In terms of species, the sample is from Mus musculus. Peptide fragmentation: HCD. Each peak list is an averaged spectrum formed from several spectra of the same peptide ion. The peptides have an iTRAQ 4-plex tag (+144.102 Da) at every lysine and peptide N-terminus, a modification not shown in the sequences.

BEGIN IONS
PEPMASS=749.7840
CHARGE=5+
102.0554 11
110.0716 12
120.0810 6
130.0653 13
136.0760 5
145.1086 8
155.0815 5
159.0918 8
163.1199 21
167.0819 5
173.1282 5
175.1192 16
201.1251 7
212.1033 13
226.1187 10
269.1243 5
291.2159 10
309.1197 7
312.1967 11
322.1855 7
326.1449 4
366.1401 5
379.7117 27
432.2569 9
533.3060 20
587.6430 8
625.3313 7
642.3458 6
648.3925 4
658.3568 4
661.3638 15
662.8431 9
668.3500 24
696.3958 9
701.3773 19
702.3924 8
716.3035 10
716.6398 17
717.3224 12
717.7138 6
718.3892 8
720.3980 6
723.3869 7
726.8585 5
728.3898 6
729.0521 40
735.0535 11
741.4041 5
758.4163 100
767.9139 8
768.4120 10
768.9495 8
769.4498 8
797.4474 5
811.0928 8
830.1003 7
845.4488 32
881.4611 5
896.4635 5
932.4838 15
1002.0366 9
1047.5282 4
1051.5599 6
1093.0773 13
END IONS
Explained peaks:
Imm-E 102.06
intact tag 145.11
internal-PG 155.08
internal-VT-CO 173.13
y1 175.12
internal-VT 201.13
internal-PN 212.10
internal-PQ 226.12
internal-GPN 269.12
b4-H3PO4^2 312.20
internal-PNN 326.14
y7^2 379.71
y4 432.26
y5 533.31
b13^3 587.64
b14^3 625.33
y6 661.36
b15^3 668.35
b16^3 701.38
b17^3 735.05
y7 758.42
b11^2 767.91
b11^2+i 768.41
b19^3 811.09
b20^3 830.10
y8 845.45
y9 932.48
b16^2 1051.56
b17-H2O^2 1093.08
Candidates:
1) RPRS(ph)PGSNSKVPEIEVTVEGPNNSSPQTSAVR (prob. 0.80)
2) RPRSPGSNS(ph)KVPEIEVTVEGPNNSSPQTSAVR (prob. 0.10)
3) RPRSPGS(ph)NSKVPEIEVTVEGPNNSSPQTSAVR (prob. 0.05)
The doubt is over which residue is modified.
From protein: General transcription factor II-I (Gtf2i, Q9ESZ8)
Position in protein: 671-702